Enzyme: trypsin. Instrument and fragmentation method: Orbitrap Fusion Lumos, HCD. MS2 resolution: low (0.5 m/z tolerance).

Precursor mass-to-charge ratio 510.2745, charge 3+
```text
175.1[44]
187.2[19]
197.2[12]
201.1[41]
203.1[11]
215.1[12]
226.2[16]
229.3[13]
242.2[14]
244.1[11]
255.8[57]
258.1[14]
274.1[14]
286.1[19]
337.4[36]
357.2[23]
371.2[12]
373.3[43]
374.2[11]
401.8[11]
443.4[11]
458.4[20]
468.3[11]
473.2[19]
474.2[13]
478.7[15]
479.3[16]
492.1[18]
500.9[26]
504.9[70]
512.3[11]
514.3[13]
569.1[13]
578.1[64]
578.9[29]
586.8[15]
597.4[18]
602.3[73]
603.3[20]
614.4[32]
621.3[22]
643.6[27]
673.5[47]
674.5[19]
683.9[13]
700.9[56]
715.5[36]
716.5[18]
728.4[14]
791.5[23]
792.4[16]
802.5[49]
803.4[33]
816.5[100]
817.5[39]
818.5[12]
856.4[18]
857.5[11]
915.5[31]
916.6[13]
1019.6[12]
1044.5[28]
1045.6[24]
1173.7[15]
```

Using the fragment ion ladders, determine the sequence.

The 3+ precursor at m/z 510.2745 corresponds to a neutral mass of 1527.802 Da.

y series, reading in from the C-terminus, initial value water plus a proton (19.018):
y1 175.1: +156.1 = R
y2 274.1: +99.0 = V
y3 373.3: +99.2 = V
y5 673.5: +300.2 = a gap that could be H + Y, or N + W
y6 802.5: +129.0 = E
y7 915.5: +113.0 = L/I
y8 1044.5: +129.0 = E
What remains between the final y ion and the whole peptide (MH+)? 484.3 = a gap that this step does not resolve

b series, reading in from the N-terminus, initial value a proton (1.007):
b2 244.1: +243.1 = a gap that could be D + K/Q, or E + N, or G + W, or R + S
b3 357.2: +113.1 = L/I
b5 614.4: +257.2 = a gap that could be A + W, or E + K/Q, or R + T
b7 856.4: +242.0 = a gap that could be E + L/I, or K/Q + N
b8 1019.6: +163.2 = Y

Given the precursor mass, the b ion at 357.2 and the y ion at 1044.5 break bonds that are 128.1 apart: K/Q
Given the precursor mass, the b ion at 1019.6 and the y ion at 373.3 break bonds that are 136.9 apart: H

Partial sequence: <gap 243.1>L(K/Q)ELEYHVVR. Read L as L or I.

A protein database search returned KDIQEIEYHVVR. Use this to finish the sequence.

KD accounts for the 243.1 gap (calc. 243.122).
The whole peptide comes to 1527.805 Da, against 1527.802 measured.

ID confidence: 0.99
Marked peaks: 175.1: y1, 187.2: y3 2+, 244.1: b2, 255.8: y4 2+, 274.1: y2, 337.4: y5 2+, 357.2: b3, 373.3: y3, 374.2: y3 isotope, 401.8: y6 2+, 458.4: y7 2+, 468.3: b4-NH3, 586.8: y9 2+, 614.4: b5, 643.6: y10 2+, 673.5: y5, 674.5: y5 isotope, 700.9: y11 2+, 802.5: y6, 803.4: y6 isotope, 856.4: b7, 857.5: b7 isotope, 915.5: y7, 916.6: y7 isotope, 1019.6: b8, 1044.5: y8, 1045.6: y8 isotope